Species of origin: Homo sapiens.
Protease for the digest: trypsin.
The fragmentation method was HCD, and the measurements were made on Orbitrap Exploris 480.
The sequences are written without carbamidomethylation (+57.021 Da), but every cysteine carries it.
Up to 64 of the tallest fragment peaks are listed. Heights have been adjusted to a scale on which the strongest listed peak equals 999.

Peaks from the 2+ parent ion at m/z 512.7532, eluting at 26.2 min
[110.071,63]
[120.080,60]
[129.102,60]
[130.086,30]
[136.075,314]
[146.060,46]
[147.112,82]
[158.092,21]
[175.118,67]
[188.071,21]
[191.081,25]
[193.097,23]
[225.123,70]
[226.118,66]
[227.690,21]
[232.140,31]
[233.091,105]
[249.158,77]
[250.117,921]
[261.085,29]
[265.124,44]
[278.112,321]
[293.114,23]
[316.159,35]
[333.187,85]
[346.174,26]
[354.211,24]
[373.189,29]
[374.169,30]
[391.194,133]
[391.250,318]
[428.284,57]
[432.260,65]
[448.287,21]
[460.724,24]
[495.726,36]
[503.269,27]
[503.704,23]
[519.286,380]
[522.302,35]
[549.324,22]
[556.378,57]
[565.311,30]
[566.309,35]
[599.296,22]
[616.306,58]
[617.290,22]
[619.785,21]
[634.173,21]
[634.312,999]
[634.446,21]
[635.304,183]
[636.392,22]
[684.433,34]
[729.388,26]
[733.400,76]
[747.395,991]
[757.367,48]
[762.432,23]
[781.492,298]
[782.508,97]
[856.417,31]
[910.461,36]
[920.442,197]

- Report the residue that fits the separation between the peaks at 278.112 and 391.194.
  Gap of 113.082 observed, consistent with residue mass 113.084 for leucine or isoleucine (L/I).

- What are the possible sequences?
  NYIKDDTR - secure, 99%

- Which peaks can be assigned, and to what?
  634.312 b5, 747.395 y6, 250.117 a2, 519.286 b4, 278.112 b2, 136.075 Y immonium, 391.194 b3, 175.118 y1, 616.306 b5-H2O, 910.461 y7, 374.169 b3-NH3, 373.189 b3-H2O, 261.085 b2-NH3, 729.388 y6-H2O, 617.290 b5-NH3, 158.092 y1-NH3

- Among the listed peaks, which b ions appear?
  b2, b3, b4 and b5.

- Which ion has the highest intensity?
  You are looking at b5 at m/z 634.312, which corresponds to the first 5 residues (NYIKD), charge 1+.

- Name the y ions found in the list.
  y1, y6 and y7.